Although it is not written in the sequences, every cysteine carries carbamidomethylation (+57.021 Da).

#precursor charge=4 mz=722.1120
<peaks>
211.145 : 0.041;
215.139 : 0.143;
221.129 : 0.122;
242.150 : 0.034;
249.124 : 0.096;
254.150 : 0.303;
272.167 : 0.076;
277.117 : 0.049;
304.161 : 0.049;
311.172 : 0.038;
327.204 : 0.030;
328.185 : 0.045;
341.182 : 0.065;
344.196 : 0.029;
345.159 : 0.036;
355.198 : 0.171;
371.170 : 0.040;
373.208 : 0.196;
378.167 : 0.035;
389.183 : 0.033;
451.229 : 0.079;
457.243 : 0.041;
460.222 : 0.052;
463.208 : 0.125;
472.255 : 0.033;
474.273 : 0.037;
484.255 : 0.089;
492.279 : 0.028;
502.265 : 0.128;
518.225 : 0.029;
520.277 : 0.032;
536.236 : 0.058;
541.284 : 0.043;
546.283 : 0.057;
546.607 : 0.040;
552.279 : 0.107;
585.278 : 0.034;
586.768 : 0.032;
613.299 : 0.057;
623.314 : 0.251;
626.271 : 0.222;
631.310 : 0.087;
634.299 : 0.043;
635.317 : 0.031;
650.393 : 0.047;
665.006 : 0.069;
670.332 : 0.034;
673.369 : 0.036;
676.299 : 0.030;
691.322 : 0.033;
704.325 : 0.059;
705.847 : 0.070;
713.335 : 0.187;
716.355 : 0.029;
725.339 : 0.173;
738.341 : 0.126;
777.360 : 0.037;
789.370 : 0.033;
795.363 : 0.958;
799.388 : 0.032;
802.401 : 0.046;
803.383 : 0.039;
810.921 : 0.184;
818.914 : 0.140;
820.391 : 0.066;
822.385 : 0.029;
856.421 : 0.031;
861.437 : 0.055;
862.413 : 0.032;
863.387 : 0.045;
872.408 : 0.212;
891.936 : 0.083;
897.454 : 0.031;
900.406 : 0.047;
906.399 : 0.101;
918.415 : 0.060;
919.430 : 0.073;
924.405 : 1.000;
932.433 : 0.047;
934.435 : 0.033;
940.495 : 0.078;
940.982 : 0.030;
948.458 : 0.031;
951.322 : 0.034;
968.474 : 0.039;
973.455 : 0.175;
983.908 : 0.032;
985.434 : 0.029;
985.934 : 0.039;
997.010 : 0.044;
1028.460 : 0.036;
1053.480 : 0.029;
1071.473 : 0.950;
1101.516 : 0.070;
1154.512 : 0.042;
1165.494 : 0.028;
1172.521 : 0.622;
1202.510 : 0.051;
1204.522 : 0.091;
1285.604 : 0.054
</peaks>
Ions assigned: y2 +PR (272.17) | y4 +HH (546.28) | y8 (968.47) | y9++ +L (541.28) | y11++ +GS (613.30) | y12++ +N (670.33) | y13++ +A (705.85) | y15++ +PI (810.92) | y16++ +T (861.44) | y18++ +SA (940.50) | b5 (472.26) | b6 +Y (635.32) | b8 +QG (820.39) | b8-H2O (802.40) | b8-NH3 (803.38)
First choice: PAGVFYQGWSATPIANGSLGHDIHHPR (highly likely)
Modified residues: none; Formula: C131H189N39O36; Calculated monoisotopic mass: 2884.4157 Da; Matched intensity: 9%; Neutral mass: 2884.419 Da; Stretches of unproven order: P1-F5, Q7-G8, S10-A11, P13-I14, G17-S18, G20-I23, P26-R27

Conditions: Protein digestion was performed with trypsin. Data were collected with HCD fragmentation on Q Exactive HF-X.